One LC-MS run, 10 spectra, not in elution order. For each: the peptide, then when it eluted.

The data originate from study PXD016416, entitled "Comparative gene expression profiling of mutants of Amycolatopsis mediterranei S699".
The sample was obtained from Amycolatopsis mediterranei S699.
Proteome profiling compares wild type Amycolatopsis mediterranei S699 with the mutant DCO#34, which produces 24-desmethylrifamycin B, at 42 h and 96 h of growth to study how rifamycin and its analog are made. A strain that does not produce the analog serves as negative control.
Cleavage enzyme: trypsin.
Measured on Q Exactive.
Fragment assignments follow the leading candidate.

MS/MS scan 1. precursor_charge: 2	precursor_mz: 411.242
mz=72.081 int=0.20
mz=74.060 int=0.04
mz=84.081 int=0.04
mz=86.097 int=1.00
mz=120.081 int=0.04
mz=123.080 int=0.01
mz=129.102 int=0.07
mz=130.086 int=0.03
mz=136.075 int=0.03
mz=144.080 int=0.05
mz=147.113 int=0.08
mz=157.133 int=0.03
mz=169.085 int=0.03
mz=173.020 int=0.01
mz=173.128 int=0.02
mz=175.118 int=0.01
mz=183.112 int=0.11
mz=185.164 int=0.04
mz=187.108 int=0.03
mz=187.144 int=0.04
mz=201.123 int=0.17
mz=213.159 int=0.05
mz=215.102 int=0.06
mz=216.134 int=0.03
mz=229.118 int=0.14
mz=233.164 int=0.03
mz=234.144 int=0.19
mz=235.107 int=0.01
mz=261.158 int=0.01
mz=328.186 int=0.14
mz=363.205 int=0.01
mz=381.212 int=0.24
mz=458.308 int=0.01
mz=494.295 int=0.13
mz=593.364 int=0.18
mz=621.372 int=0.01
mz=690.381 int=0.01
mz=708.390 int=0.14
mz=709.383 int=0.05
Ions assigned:
147.11,y(1) +K
234.14,y(2) +S
381.21,y(3) +F
494.30,y(4) +L
593.36,y(5) +V
708.39,y(6) +D
229.12,b(2) +LD
328.19,b(3) +V
129.10,y(1)-H2O
130.09,y(1)-NH3
216.13,y(2)-H2O
363.21,y(3)-H2O
690.38,y(6)-H2O
201.12,a(2)
185.16,internal-VL-CO
187.11,internal-DV-CO
213.16,internal-VL
215.10,internal-DV
233.16,internal-LF-CO
235.11,internal-FS
261.16,internal-LF
72.08,immonium V
84.08,immonium K-NH3
86.10,immonium L/I
120.08,immonium F
Proposed peptide: LDVLFSK 0.99
Eluted at 48.8 min

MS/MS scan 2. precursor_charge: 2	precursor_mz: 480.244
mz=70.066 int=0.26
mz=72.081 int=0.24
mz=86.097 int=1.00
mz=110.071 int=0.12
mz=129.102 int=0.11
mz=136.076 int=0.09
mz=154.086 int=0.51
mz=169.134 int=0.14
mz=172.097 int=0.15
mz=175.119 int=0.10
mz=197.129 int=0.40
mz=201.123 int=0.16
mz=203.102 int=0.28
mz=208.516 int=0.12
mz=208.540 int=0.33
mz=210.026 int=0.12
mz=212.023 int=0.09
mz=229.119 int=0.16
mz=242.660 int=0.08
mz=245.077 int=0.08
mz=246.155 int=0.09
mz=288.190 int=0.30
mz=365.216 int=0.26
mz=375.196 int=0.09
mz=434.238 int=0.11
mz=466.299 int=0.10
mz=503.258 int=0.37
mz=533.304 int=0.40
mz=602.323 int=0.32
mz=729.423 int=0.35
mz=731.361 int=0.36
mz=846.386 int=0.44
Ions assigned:
175.12,y(1) +R
246.16,y(2) +A
375.20,y(3) +E
503.26,y(4) +Q
602.32,y(5) +V
731.36,y(6) +E
846.39,y(7) +D
229.12,b(2) +LD
201.12,a(2)
245.08,internal-DE
72.08,immonium V
86.10,immonium L/I
Proposed peptide: LDEVQEAR 0.99
Eluted at 24.7 min

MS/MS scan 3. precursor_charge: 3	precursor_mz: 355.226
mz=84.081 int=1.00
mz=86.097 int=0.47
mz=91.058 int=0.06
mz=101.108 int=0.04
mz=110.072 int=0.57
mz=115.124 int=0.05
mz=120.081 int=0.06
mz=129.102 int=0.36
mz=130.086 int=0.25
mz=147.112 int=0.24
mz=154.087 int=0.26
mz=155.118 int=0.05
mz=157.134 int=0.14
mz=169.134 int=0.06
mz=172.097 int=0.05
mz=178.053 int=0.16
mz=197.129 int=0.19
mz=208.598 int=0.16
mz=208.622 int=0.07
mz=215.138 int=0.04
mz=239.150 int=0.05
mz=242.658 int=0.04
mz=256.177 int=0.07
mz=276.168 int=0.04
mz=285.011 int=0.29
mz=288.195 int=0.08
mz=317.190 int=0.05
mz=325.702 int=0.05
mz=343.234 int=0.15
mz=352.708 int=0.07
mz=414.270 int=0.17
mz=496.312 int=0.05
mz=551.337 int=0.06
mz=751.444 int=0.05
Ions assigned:
147.11,y(1) +K
343.23,y(3) +PV
414.27,y(4) +A
276.17,y(5) 2+ +H
751.44,y(7) +SL
325.70,b(6) 2+
129.10,y(1)-H2O
130.09,y(1)-NH3
496.31,b(5)-NH3
317.19,b(6)-NH3 2+
352.71,b(7)-NH3 2+
101.11,a(1)
169.13,internal-PV-CO
197.13,internal-PV
84.08,immonium K-NH3
86.10,immonium L/I
110.07,immonium H
Proposed peptide: KALSLHAPVK 0.99
Eluted at 28.7 min

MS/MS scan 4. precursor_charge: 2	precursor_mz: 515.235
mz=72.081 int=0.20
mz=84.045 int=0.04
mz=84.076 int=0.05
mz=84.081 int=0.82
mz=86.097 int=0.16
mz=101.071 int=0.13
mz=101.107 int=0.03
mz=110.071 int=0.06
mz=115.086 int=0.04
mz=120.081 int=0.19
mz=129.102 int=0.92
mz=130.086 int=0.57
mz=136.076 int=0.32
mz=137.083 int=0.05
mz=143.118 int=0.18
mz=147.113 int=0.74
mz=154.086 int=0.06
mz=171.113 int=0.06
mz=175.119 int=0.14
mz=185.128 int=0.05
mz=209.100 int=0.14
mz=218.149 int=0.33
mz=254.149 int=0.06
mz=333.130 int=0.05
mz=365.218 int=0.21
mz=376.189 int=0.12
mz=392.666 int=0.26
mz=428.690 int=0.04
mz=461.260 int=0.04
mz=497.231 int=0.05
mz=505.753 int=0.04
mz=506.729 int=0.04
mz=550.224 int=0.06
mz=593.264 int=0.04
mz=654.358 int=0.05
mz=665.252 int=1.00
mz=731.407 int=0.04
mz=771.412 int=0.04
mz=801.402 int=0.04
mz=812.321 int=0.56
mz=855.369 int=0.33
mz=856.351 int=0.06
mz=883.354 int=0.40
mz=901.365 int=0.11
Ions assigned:
147.11,y(1) +K
218.15,y(2) +A
365.22,y(3) +F
376.19,y(6) 2+ +RDD
550.22,b(4)
665.25,b(5) +D
333.13,b(5) 2+
812.32,b(6) +F
883.35,b(7) +A
129.10,y(1)-H2O
130.09,y(1)-NH3
84.08,immonium K-NH3
101.11,immonium K
120.08,immonium F
136.08,immonium Y
Proposed peptide: YDRDDFAK 0.99
Eluted at 25.3 min

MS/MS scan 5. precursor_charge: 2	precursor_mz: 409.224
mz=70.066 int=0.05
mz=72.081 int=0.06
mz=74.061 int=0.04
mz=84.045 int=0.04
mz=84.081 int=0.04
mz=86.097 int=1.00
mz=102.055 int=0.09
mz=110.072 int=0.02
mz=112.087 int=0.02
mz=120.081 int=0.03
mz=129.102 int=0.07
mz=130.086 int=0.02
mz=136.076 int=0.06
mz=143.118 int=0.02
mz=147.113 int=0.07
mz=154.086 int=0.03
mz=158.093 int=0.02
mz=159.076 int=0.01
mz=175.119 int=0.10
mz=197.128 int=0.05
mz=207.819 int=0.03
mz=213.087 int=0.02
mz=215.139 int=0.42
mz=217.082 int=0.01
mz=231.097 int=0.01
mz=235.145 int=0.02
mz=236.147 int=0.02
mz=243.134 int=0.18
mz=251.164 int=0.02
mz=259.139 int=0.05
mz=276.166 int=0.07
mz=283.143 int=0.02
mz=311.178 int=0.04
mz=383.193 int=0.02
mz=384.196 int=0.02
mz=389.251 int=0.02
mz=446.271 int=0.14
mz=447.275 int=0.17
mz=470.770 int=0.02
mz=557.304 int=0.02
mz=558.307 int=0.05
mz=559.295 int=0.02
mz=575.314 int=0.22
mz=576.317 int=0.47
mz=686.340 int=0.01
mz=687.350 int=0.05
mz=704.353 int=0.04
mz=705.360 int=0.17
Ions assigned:
175.12,y(1) +R
276.17,y(2) +T
389.25,y(3) +I
446.27,y(4) +G
575.31,y(5) +E
704.35,y(6) +E
243.13,b(2) +LE
158.09,y(1)-NH3
259.14,y(2)-NH3
557.30,y(5)-H2O
686.34,y(6)-H2O
215.14,a(2)
74.06,immonium T
84.05,immonium E-H2O
86.10,immonium L/I
102.06,immonium E
112.09,immonium R-NH3
Proposed peptide: LEEGITR 0.99
Eluted at 26.1 min

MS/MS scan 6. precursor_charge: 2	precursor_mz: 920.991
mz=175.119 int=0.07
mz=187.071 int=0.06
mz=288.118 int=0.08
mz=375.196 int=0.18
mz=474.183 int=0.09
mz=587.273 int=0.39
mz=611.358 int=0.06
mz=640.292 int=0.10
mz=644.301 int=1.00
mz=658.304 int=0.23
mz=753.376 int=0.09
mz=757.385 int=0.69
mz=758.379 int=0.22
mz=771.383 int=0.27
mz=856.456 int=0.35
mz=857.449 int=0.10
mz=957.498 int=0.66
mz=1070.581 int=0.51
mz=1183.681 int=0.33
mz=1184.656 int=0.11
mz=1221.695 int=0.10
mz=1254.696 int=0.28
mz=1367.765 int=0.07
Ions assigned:
175.12,y(1) +R
375.20,y(3) +AE
644.30,y(6) +GPD
757.39,y(7) +L
856.46,y(8) +V
957.50,y(9) +T
1070.58,y(10) +L
1183.68,y(11) +L
187.07,b(2) +DA
288.12,b(3) +T
474.18,b(5) +GE
587.27,b(6) +L
658.30,b(7) +A
771.38,b(8) +L
1254.70,b(13)
640.29,b(7)-H2O
753.38,b(8)-H2O
Proposed peptide: DATGELALLTVLGPDAER 0.99
Eluted at 56.1 min

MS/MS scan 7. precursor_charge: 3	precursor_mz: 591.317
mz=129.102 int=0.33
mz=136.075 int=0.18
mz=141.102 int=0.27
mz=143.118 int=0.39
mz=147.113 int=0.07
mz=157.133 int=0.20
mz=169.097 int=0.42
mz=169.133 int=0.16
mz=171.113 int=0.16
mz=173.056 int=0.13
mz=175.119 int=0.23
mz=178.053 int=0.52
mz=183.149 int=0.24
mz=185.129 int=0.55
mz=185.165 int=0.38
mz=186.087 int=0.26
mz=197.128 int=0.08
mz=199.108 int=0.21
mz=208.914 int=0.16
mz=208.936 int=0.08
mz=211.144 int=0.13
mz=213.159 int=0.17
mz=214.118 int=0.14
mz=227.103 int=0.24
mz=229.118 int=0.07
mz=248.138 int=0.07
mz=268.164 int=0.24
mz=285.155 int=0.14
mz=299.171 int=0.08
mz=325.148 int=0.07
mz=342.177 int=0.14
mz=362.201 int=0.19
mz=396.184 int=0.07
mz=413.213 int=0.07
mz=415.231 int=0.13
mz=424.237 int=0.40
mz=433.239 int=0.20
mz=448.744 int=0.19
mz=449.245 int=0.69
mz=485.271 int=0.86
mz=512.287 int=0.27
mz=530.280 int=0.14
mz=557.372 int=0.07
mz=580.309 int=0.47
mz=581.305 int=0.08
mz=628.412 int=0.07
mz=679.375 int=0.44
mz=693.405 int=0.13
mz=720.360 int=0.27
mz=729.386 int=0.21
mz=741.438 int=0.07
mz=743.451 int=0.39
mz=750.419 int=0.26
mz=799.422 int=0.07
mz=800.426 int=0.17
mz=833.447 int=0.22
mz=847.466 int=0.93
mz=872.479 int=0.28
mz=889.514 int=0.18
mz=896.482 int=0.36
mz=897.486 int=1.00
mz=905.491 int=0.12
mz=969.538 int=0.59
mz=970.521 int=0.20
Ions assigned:
147.11,y(1) +K
362.20,y(3) +TN
433.24,y(4) +A
580.31,y(5) +F
679.38,y(6) +V
750.42,y(7) +A
847.47,y(8) +P
424.24,y(8) 2+
171.11,b(2) +AV
299.17,b(3) +Q
413.21,b(5) +GG
512.29,b(6) +V
129.10,y(1)-H2O
415.23,y(4)-H2O
396.18,b(5)-NH3
143.12,a(2)
214.12,internal-GGV
268.16,internal-PAV
285.16,internal-VQG
342.18,internal-VQGG
Proposed peptide: AVQGGVIDGQPAVFATNK 0.99
Probably mixed in: IVPEDAGVIIR, 2+, precursor 591.35. Ions: y(1) 175.12, b(2) 213.16, y(5) 557.37, y(6) 628.41, y(8) 872.48, y(9) 969.54
Eluted at 40.4 min

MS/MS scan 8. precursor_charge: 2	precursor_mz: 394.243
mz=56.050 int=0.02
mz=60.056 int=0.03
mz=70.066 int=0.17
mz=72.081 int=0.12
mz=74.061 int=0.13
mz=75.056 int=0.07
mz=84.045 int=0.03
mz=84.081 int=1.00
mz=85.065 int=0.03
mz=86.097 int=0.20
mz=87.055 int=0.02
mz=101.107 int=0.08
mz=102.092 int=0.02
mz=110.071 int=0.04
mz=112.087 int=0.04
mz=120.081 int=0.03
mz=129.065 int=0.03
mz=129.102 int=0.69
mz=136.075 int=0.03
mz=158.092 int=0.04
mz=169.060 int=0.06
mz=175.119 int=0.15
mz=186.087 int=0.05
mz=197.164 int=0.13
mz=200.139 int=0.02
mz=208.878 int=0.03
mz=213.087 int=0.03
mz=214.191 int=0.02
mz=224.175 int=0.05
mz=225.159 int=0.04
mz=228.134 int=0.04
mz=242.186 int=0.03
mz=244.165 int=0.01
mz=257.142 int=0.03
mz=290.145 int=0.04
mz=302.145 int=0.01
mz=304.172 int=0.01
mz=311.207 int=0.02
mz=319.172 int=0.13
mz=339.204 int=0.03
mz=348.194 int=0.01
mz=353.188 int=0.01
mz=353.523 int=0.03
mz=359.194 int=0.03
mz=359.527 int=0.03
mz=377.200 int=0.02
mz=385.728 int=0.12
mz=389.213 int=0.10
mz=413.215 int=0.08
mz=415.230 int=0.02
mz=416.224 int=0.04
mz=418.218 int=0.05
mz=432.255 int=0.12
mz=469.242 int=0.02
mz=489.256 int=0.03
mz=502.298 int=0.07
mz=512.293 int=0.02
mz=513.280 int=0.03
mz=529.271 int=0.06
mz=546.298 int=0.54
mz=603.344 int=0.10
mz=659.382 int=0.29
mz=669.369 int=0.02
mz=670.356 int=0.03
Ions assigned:
175.12,y(1) +R
319.17,y(3) +GS
432.26,y(4) +L
546.30,y(5) +N
659.38,y(6) +L
242.19,b(2) +KL
158.09,y(1)-NH3
302.15,y(3)-NH3
415.23,y(4)-NH3
529.27,y(5)-NH3
224.18,b(2)-H2O
225.16,b(2)-NH3
339.20,b(3)-NH3
101.11,a(1)
214.19,a(2)
385.73,parent-NH3 2+
84.08,immonium K-NH3
86.10,immonium L/I
87.06,immonium N
112.09,immonium R-NH3
Proposed peptide: KLNLGSR 0.99
Eluted at 24.2 min

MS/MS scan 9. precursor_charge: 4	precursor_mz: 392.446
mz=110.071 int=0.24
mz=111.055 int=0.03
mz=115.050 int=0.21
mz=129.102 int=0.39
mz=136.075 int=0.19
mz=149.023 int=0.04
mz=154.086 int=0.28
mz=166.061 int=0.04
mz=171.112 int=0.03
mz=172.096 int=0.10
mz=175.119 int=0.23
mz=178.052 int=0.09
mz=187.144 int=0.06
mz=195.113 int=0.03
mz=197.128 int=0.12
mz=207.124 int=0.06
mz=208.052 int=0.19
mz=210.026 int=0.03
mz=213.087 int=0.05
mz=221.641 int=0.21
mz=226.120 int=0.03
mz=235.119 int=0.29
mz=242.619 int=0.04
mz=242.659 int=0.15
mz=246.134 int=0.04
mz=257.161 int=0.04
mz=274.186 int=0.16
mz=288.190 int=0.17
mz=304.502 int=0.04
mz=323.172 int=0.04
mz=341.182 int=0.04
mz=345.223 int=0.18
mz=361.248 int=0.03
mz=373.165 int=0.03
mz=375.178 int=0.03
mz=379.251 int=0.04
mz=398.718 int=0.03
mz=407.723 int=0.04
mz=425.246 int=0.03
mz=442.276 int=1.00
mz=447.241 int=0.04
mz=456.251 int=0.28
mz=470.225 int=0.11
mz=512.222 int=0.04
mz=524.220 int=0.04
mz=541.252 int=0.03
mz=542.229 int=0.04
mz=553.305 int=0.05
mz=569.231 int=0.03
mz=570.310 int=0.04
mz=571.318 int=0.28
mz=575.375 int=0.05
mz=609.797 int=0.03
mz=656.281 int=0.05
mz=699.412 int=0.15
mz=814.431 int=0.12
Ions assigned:
175.12,y(1) +R
274.19,y(2) +V
345.22,y(3) +A
442.28,y(4) +P
221.64,y(4) 2+
571.32,y(5) +E
699.41,y(6) +K
814.43,y(7) +D
407.72,y(7) 2+
456.25,y(8) 2+ +P
304.50,y(8) 3+
115.05,b(2) +GG
512.22,b(5) +PHY
656.28,b(7) +GS
257.16,y(2)-NH3
425.25,y(4)-NH3
553.31,y(5)-H2O
398.72,y(7)-H2O 2+
447.24,y(8)-H2O 2+
171.11,internal-AV
207.12,internal-PH-CO
213.09,internal-PD
235.12,internal-PH
341.18,internal-PDK
470.23,internal-PDKE
110.07,immonium H
136.08,immonium Y
Proposed peptide: GGPHYGSPDKEPAVR 0.99
Eluted at 25.4 min

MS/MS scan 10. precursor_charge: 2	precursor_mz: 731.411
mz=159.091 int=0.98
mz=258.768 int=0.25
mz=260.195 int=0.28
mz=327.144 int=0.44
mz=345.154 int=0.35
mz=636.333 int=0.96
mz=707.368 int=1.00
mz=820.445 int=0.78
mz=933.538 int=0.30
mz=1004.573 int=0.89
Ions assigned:
260.20,y(2) +IK
636.33,y(6)
707.37,y(7) +A
820.45,y(8) +L
933.54,y(9) +L
1004.57,y(10) +A
345.15,b(3) +ASW
327.14,b(3)-H2O
159.09,immonium W
Proposed peptide: ASWLALLAGGDFIK 0.99
Eluted at 58.5 min